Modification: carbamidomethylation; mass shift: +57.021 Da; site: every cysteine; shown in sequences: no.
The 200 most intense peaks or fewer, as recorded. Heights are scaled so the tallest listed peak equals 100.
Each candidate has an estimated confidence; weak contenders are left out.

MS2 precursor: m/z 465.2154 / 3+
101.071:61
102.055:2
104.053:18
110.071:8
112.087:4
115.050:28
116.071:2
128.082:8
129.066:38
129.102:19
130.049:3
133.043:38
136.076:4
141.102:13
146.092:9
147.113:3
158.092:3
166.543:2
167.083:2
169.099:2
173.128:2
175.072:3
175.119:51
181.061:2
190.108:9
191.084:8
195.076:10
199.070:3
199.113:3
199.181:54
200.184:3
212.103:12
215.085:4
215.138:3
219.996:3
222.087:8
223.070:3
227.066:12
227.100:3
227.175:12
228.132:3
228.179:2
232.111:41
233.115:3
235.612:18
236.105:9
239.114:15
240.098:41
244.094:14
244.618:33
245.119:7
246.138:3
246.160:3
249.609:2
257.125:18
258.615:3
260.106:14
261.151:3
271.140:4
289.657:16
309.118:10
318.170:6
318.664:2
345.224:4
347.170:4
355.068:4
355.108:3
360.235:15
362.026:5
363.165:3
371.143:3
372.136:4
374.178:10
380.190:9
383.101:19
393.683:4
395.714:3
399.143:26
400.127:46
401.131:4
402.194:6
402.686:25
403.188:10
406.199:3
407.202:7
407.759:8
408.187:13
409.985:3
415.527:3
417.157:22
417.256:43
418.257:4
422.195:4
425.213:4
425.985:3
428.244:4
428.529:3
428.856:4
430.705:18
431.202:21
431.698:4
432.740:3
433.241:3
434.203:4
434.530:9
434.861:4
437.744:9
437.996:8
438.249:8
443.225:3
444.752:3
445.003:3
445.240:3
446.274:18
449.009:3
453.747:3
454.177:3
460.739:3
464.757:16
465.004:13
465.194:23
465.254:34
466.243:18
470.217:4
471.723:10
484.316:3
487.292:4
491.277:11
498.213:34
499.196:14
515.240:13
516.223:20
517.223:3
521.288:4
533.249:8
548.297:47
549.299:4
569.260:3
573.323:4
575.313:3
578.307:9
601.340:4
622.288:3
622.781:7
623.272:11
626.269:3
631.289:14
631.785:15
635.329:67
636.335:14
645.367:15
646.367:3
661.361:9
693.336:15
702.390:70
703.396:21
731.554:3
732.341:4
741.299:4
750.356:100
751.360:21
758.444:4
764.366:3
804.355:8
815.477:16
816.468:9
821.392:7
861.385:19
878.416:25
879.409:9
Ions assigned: 101.07 (a1); 104.05 (imm. M); 112.09 (imm. R-NH3); 133.04 (imm. C(cam)); 158.09 (y1-NH3); 175.12 (y1); 228.13 (VQ internal); 232.11 (CV-CO internal); 233.12 (CV-CO internal iso1); 239.11 (b2-H2O); 240.10 (b2-NH3); 244.09 (QD internal); 257.13 (b2); 260.11 (CV internal); 318.17 (y4^2+); 399.14 (b3-H2O); 400.13 (b3-NH3); 401.13 (b3-NH3 iso1); 417.16 (b3); 417.26 (y2); 418.26 (y2 iso1); 430.71 (y6-H2O^2+); 431.20 (y6-NH3^2+); 498.21 (b4-H2O); 499.20 (b4-NH3); 516.22 (b4); 517.22 (b4 iso1); 548.30 (y3); 549.30 (y3 iso1); 569.26 (y8^2+); 626.27 (b5-H2O); 635.33 (y4); 636.34 (y4 iso1); 732.34 (y5-H2O); 741.30 (b6-H2O); 750.36 (y5); 751.36 (y5 iso1); 861.39 (y6-NH3); 878.42 (y6)
Peptide: QQCVQDSMK(gg)R
Match confidence: confident
Molecular formula: C53H92N20O20S2
Cleavages seen: 8 of 9
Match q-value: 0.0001
Measured neutral mass: 1392.624 Da

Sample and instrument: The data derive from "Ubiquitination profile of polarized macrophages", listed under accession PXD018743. Species of origin: Mus musculus. Experimental condition: material: macrophages; treatment: interleukin-4; extract: K-ε-GG ubiquitin remnant peptide enrichment. Enzyme: trypsin. Mass spectrometer Q Exactive, fragmentation HCD.